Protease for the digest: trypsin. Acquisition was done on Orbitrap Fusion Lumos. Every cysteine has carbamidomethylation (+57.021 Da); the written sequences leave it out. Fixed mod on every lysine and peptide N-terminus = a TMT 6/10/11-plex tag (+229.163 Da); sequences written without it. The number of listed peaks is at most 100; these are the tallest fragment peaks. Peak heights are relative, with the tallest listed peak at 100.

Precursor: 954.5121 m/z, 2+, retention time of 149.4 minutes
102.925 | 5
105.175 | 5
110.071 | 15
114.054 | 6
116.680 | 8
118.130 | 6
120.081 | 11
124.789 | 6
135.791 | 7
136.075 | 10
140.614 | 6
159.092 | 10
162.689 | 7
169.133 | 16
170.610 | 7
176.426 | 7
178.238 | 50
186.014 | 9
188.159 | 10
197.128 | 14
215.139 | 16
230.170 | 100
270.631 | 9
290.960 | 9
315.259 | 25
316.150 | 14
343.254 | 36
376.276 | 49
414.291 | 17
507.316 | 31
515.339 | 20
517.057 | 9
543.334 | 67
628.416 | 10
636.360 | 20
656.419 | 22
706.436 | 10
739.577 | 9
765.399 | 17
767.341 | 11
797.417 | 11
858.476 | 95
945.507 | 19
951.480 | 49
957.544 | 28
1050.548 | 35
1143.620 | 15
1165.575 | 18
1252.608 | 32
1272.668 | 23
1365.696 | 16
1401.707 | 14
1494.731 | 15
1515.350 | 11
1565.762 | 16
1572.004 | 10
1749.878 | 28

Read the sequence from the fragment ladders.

The 2+ precursor at m/z 954.5121 corresponds to a neutral mass of 1907.010 Da.

Series: y; read from: C-terminus; start: water plus a proton (19.018):
y1 376.276: +357.258 = K(+229.16)
y2 507.316: +131.040 = M
y3 636.360: +129.044 = E
y4 765.399: +129.039 = E
y5 951.480: +186.081 = W
y6 1050.548: +99.068 = V
y7 1165.575: +115.027 = D
y8 1252.608: +87.033 = S
y9 1365.696: +113.088 = L/I
y10 1494.731: +129.035 = E
y11 1565.762: +71.031 = A
Gap from the last y ion to MH+: 342.25 = L/I with the terminal +229.16

b series, N-terminal end first, starting from the mass of a proton (1.007):
b1 343.254: +342.247 = L/I with the terminal +229.16
b2 414.291: +71.037 = A
b3 543.334: +129.043 = E
b4 656.419: +113.085 = L/I
b6 858.476: +202.057 = perhaps D + S (order unknown)
b7 957.544: +99.068 = V
b8 1143.620: +186.076 = W
b9 1272.668: +129.048 = E
b10 1401.707: +129.039 = E
Final b -> MH+ less water: 488.30 = perhaps K(+229.16) + M (order unknown)

The spectrum matches LAEISDVWEEMK, whose calculated mass is 1907.012 Da. The masses do not tell L from I, so that choice is not read from the ladders.

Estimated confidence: 99%
Identified fragments:
376.276  y1
507.316  y2
636.360  y3
765.399  y4
951.480  y5
1050.548  y6
1165.575  y7
1252.608  y8
1365.696  y9
1494.731  y10
1565.762  y11
343.254  b1
414.291  b2
543.334  b3
656.419  b4
858.476  b6
957.544  b7
1143.620  b8
1272.668  b9
1401.707  b10
315.259  a1
515.339  a3
945.507  precursor-H2O++
316.150  int. ISD
159.092  imm W
230.170  tag ion